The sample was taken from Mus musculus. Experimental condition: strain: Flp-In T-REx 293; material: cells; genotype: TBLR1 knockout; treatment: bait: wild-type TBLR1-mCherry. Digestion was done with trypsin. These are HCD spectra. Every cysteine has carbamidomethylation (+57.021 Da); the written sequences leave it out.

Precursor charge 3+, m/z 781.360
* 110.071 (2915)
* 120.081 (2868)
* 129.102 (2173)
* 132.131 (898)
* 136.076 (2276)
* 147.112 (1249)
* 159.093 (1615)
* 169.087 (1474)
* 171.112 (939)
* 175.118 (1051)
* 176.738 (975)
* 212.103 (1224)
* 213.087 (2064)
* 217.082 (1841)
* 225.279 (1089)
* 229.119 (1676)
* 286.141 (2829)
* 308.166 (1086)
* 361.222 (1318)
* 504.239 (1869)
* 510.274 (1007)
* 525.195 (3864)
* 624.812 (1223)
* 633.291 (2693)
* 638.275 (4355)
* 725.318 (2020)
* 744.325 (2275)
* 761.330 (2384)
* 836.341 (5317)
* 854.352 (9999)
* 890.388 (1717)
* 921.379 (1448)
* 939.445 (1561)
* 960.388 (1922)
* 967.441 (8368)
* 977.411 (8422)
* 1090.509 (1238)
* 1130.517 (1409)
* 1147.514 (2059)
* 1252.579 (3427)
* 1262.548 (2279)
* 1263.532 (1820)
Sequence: [+42.0106]-SEHEISEIIDGLSEQENNEK
Certainty: 0.80
Runners-up: another sequence or form [0.20]
Precursor neutral mass: 2341.058 Da
Interpreted peaks: 147.112 (y_1+), 504.239 (y_4+), 633.291 (y_5+), 761.330 (y_6+), 890.388 (y_7+), 977.411 (y_8+), 1090.509 (y_9+), 1147.514 (y_10+), 1262.548 (y_11+), 525.195 (b_4+), 638.275 (b_5+), 725.318 (b_6+), 854.352 (b_7+), 967.441 (b_8+), 1252.579 (b_11+), 129.102 (y_1-H2O+), 744.325 (y_6-NH3+), 960.388 (y_8-NH3+), 1130.517 (y_10-NH3+), 836.341 (b_7-H2O+), 939.445 (a_8+), 171.112 (internal-GL), 217.082 (internal-SE), 229.119 (internal-ID), 286.141 (internal-IDG), 110.071 (Imm-H)